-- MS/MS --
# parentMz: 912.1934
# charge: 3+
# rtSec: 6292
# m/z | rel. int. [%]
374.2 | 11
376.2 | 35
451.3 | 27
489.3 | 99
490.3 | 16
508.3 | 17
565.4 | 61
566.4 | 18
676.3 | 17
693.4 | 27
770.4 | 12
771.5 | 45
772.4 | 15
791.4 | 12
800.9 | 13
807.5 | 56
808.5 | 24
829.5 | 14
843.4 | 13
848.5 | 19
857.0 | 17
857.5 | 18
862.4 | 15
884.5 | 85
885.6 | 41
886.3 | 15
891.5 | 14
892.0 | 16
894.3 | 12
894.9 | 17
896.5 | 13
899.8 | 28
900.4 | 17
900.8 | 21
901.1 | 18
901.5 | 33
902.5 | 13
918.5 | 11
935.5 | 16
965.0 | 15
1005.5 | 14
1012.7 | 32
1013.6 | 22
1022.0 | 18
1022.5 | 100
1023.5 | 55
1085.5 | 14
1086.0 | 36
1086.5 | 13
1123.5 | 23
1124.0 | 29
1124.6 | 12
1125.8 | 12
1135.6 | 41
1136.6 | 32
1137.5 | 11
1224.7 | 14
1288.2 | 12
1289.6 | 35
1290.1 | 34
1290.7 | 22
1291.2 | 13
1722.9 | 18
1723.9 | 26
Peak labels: y1 at 451.3, y2 at 508.3, y3 at 565.4, y4 at 693.4, y5 at 807.5, y6 at 935.5, y7 at 1022.5, y8 at 1135.6, y13 at 1722.9, y13^2 at 862.4, b7 at 1012.7, b12^2 at 800.9, b13^2 at 857.5, b14^2 at 900.4, b15^2 at 965.0, b16^2 at 1022.0, b17^2 at 1086.0, y4-NH3 at 676.3, y6-NH3 at 918.5, y7-NH3 at 1005.5, b14-H2O^2 at 891.5, b13-NH3^2 or b13-H2O^2 at 848.5, y3 iso1 at 566.4, y5 iso1 at 808.5, b7 iso1 at 1013.6, y7 iso1 at 1023.5, y8 iso1 at 1136.6
Putative IDs:
#1 ALPGQLK(+304.21)PFETLLSQNQGGK(+304.21), probability 0.90
Mods: a TMTpro tag on K7 and a TMTpro tag on K20; Calculated mass: 2733.5674 Da; Share of listed intensity explained: 46%; Bond coverage: 9 of 19; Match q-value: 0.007; Source protein: Glutathione S-transferase P (GSTP1, P09211); Order not fixed by the main ion series: A1-K7, P8-L12

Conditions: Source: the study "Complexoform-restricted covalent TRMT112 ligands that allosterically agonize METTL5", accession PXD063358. Source species: Homo sapiens. Recorded for this sample: strain: Ramos; material: cells; extract: streptavidin enrichment of probe-labelled proteins (protein-directed ABPP); method: TMT multiplex, MS3, Orbitrap; multiplexed conditions: DMSO or competitors FWG-1A, FWG-1B, FWG-2A, FWG-2B (50 µM, 3 h) followed by alkyne probes FWG-3A, FWG-3B, FWG-4A, FWG-4B (10 µM, 1 h); fraction: 10. Proteins were subjected to digestion with trypsin. Dissociation method: CID. Fragment m/z values are accurate only to about 0.5.